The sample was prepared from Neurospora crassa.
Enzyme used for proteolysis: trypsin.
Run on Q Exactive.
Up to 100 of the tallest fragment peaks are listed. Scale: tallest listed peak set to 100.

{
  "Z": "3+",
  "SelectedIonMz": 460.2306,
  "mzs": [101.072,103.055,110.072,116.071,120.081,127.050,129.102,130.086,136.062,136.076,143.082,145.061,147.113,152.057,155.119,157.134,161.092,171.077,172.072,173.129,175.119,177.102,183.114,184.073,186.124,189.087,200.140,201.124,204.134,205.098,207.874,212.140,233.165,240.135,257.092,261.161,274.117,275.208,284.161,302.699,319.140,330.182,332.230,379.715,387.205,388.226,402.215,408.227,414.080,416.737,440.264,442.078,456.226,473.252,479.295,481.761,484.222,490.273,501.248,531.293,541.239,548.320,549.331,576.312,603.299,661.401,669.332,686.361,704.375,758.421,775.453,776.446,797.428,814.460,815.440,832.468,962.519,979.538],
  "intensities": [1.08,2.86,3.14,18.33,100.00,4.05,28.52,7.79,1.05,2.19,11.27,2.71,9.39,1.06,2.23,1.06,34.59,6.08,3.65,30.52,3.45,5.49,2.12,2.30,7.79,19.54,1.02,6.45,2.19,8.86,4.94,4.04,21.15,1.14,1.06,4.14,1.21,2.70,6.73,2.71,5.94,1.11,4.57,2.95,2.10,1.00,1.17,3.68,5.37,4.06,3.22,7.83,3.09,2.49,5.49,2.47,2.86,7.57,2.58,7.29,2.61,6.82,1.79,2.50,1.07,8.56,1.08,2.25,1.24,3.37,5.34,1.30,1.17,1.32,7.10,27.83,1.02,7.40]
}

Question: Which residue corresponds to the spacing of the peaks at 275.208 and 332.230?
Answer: The residue matching the gap of 57.022 is glycine (G), residue mass 57.021.

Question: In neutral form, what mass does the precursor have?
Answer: The m/z less the proton mass (1.00728), all multiplied by 3, is 1377.670 Da.

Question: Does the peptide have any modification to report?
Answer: Reportable modification: yes; phosphorylation on S8.

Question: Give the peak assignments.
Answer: 147.113 y_1 +K; 275.208 y_2 +K; 332.230 y_3 +G; 479.295 y_4 +F; 189.087 b_2 +TS; 129.102 y_1-H2O; 130.086 y_1-NH3; 548.320 y_5-H3PO4; 661.401 y_6-H3PO4; 775.453 y_7-H3PO4; 388.226 y_7-H3PO4^2; 832.468 y_8-H3PO4; 416.737 y_8-H3PO4^2; 979.538 y_9-H3PO4; 490.273 y_9-H3PO4^2; 171.077 b_2-H2O; 284.161 b_3-H2O; 161.092 a_2; 172.072 internal GN; 173.129 internal SL-CO; 177.102 internal FG-CO; 183.114 internal SL-H2O; 186.124 internal GK; 201.124 internal SL; 205.098 internal FG; 233.165 internal LF-CO; 261.161 internal LF; 319.140 internal FGN; 120.081 imm(F)

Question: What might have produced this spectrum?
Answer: {"TSLFGNLS(+79.97)FGKK": 0.99}